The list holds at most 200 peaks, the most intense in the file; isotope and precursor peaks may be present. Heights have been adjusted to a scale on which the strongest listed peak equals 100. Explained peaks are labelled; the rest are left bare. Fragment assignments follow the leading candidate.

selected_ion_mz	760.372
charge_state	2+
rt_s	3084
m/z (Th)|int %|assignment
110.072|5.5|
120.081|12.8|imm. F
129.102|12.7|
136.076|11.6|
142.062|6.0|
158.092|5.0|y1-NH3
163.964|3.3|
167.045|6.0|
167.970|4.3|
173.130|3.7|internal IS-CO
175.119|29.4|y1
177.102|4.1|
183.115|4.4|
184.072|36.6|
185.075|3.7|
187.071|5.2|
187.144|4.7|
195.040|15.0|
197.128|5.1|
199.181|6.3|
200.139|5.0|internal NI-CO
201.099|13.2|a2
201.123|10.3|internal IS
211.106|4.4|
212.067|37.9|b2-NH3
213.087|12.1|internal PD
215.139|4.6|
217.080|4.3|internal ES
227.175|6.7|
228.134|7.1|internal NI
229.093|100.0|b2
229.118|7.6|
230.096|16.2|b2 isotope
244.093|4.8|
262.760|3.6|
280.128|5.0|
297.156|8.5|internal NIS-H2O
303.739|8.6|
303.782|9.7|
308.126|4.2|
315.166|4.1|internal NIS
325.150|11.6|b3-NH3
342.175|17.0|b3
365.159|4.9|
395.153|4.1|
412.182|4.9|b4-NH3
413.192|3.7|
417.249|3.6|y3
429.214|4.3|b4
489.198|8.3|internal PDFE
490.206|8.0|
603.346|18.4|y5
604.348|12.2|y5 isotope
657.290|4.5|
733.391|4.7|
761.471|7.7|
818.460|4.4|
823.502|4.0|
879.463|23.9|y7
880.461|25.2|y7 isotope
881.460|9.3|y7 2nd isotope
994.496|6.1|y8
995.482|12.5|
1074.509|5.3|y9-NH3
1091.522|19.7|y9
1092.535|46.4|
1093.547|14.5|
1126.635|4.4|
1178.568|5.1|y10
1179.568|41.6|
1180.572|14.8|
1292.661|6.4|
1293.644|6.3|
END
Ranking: {"NNISPDFESVLER": 0.99}
Modifications: none | Molecular formula: C65H102N18O24 | Cleavages seen: 8 of 12 | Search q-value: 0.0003 | Neutral mass: 1518.729 Da | Residues whose order the peaks leave open: F7-E8, S9-V10, L11-E12

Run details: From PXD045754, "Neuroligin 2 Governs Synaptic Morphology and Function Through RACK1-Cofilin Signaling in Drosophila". Derived from Drosophila melanogaster. Conditions of this sample: extract: affinity pull-down. Digestion was done with trypsin. Peptides were fragmented with HCD and the spectra were recorded on Q Exactive.